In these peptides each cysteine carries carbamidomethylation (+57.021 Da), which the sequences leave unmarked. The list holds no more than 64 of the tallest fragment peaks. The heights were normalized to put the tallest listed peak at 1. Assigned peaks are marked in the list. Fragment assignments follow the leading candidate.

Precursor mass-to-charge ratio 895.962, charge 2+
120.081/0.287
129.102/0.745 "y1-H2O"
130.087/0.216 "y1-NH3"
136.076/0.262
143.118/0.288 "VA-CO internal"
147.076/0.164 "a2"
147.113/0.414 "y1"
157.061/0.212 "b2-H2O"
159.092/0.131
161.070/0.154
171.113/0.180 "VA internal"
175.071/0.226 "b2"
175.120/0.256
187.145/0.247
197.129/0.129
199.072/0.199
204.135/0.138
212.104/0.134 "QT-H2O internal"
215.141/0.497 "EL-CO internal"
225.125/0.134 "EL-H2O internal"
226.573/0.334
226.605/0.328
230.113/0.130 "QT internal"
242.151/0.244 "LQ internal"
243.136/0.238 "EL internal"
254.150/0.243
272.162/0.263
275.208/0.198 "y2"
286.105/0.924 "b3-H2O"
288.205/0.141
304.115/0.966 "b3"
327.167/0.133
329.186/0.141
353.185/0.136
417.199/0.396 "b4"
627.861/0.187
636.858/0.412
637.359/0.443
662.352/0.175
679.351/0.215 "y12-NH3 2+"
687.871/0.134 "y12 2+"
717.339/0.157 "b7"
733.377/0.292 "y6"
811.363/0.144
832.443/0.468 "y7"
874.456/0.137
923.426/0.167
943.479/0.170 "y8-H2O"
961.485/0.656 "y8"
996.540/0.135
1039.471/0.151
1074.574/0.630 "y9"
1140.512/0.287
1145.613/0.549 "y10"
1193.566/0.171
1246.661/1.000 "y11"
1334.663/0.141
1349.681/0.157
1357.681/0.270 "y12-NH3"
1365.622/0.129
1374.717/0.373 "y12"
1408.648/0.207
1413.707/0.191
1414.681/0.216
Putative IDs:
#1 SSELQTAIEVAEEEKK [99%]
Share of listed intensity explained: 62%; Bonds covered: 11 of 15; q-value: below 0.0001

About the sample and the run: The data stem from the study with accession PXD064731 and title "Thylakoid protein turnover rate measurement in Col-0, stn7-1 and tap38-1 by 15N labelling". Sample species: Arabidopsis thaliana. Experimental condition: strain: Col-0; genotype: wild type; treatment: 15N metabolic labelling. Proteolysis was carried out with trypsin. Measured on Orbitrap Exploris 240 (HCD).